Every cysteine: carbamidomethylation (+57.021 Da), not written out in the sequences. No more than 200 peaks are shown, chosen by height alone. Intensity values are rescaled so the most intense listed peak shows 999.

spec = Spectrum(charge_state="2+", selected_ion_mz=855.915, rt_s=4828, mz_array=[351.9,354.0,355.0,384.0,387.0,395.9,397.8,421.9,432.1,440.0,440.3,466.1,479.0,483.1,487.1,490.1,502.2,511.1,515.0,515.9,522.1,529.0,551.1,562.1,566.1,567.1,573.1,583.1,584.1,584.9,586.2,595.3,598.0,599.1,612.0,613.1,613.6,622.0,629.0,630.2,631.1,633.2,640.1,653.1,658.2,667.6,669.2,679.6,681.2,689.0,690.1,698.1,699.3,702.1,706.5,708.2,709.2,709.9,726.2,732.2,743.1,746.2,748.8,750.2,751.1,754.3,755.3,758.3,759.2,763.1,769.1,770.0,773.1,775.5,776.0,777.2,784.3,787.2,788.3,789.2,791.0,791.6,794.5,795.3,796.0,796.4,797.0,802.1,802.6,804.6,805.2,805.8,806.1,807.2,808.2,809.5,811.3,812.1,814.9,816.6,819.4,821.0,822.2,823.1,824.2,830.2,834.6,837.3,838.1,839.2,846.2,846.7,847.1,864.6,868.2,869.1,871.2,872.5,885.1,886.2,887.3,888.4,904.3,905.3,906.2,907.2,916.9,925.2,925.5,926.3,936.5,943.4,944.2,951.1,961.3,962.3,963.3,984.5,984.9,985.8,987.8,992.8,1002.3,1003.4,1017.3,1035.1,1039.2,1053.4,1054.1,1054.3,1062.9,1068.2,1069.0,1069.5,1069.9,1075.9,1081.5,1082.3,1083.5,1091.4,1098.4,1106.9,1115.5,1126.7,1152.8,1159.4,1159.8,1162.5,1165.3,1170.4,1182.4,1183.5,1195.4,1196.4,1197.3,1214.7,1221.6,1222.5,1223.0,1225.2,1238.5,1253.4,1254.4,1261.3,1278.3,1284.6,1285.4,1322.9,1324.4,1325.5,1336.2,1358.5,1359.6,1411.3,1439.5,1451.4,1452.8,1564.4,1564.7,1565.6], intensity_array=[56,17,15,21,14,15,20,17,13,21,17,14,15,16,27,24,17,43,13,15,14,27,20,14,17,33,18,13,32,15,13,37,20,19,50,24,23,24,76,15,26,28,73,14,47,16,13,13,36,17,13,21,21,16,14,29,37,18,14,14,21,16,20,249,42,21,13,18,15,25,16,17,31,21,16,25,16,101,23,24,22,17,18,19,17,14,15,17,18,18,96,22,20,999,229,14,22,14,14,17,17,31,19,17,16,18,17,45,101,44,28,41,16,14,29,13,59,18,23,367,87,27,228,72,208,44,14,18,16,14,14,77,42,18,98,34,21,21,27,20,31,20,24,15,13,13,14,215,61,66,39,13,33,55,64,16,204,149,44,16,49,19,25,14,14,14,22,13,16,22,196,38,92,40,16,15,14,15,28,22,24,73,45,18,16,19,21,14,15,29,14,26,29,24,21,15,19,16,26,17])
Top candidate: GTIDAAEFVGPYDDLK
Estimated confidence: 99%
Other candidates: -
Mods: none; Chemical formula: C77H115N17O27; Theoretical neutral mass: 1709.8148 Da; Share of listed intensity explained: 48%; Cleavages seen: 8 of 15; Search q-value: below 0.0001; Neutral mass: 1709.815 Da; Order not shown by the fragments: G1-I3, D4-A5, P11-Y12, D13-K16
Matched peaks: b5-18 440.0; y4 490.1; b6-18 511.1; b6 529.0; b7-18 640.1; b7 658.2; y6 750.2; y6 13C 751.1; b8-18 787.2; b8-18 13C 788.3; y7-18 789.2; b8 805.2; y7 807.2; y7 13C 808.2; b9-18 886.2; b9-18 13C 887.3; b9 904.3; b9 13C 905.3; y8 906.2; y8 13C 907.2; b10-18 943.4; b10-18 13C 944.2; b10 961.3; b10 13C 962.3; y9 1053.4; y10 1182.4; y10 13C 1183.5; y11 1253.4; y11 13C 1254.4; y13 1439.5

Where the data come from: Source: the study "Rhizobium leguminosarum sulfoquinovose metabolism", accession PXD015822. Sample from Rhizobium cf. leguminosarum. Experimental condition: material: whole cell lysate; treatment: sulfoquinovose. For digestion, trypsin was used. Fragmentation by CID; spectra measured on LTQ Orbitrap Elite. Low-resolution MS/MS; allow 0.5 m/z on fragment masses.